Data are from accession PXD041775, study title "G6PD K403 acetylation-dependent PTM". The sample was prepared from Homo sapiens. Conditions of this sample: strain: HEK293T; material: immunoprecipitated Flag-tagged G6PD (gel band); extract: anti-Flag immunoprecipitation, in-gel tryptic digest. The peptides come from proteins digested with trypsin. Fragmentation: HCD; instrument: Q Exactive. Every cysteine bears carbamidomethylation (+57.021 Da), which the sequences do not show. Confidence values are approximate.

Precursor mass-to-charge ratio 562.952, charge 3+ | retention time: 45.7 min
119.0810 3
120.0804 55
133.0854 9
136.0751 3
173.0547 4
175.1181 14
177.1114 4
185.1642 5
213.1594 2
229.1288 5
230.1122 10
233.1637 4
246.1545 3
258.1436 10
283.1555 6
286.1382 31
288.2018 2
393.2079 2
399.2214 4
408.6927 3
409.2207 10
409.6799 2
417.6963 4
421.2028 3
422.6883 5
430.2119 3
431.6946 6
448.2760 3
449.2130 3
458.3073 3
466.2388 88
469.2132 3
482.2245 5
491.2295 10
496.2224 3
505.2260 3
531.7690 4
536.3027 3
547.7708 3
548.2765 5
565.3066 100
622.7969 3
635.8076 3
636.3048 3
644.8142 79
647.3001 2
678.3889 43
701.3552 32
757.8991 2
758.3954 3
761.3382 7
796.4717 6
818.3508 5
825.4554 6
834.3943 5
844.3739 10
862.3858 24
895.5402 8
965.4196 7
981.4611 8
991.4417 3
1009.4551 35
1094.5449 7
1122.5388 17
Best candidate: DGLLPENTFIVGYAR plus a sodium ion in place of a proton (+21.982 Da), site not determined - strong, 90%
Matched peaks:
120.0804,imm. F
136.0751,imm. Y
173.0547,b2
175.1181,y1
185.1642,internal IV-CO
213.1594,internal IV
229.1288,y2-NH3
246.1545,y2
258.1436,a3
283.1555,y5 2+
286.1382,b3
399.2214,b4
409.2207,y3
449.2130,y4-NH3
466.2388,y4
548.2765,y5-NH3
565.3066,y5
635.8076,y11-H2O 2+
636.3048,y11-NH3 2+
644.8142,y11 2+
647.3001,b6
678.3889,y6
701.3552,y12 2+
757.8991,y13 2+
758.3954,y13 2+ iso1
761.3382,b7
825.4554,y7
834.3943,a8
844.3739,b8-H2O
862.3858,b8
981.4611,a9
991.4417,b9-H2O
1009.4551,b9
1094.5449,a10
1122.5388,b10